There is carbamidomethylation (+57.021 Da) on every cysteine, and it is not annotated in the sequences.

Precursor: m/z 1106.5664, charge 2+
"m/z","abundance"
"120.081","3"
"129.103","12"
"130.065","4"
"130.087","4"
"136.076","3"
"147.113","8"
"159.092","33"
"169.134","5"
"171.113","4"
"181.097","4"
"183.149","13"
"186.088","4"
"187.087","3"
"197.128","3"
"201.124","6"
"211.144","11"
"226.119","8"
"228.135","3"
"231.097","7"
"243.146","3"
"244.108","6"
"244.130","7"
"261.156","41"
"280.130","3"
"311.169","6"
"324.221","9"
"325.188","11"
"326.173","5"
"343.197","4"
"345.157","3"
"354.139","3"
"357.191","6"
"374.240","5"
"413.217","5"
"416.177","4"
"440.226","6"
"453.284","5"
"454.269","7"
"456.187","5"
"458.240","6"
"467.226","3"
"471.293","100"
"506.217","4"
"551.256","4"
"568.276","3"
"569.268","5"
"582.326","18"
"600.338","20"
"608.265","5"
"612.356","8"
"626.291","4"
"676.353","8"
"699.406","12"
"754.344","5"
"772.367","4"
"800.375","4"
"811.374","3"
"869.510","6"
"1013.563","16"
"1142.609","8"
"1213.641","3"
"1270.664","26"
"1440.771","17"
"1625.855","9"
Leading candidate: LGWTEGQGLGAEGSGIVEPINK
How sure: almost certain
PTMs: none; Formula: C97H154N26O33; Share of listed intensity explained: 80%; Bonds covered: 16 of 21; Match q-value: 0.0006; Neutral mass: 2211.118 Da
Assigned peaks:
y1-H2O 129.10
y1-NH3 130.09
y1 147.11
Imm-W 159.09
b2 171.11
PI-CO internal 183.15
GQ internal 186.09
PI internal 211.14
IN internal 228.14
TE internal 231.10
y2-H2O 243.15
GW internal 244.11
y2-NH3 244.13
y2 261.16
PIN internal 325.19
VEP internal 326.17
GWT internal 345.16
b3 357.19
y3 374.24
TEGQ internal 416.18
b4-H2O 440.23
y4-H2O 453.28
y4-NH3 454.27
b4 458.24
y4 471.29
b5-H2O 569.27
y5-H2O 582.33
y5 600.34
b6-H2O 626.29
y6 699.41
b7 772.37
b8-H2O 811.37
y8 869.51
y10 1013.56
y11 1142.61
y12 1213.64
y13 1270.66
y15 1440.77
y17 1625.86

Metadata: Species listed for the study: Spodoptera frugiperda and Trichoplusia ni. Experimental condition: strain: Sf21; material: cells; extract: tryptic peptides, high pH reversed-phase prefractionated; method: MaxQuant Andromeda peak list, HCD FTMS. The enzyme used for digestion was trypsin. The peak lists were processed by MaxQuant, which moves fragments of known charge to their 1+ m/z.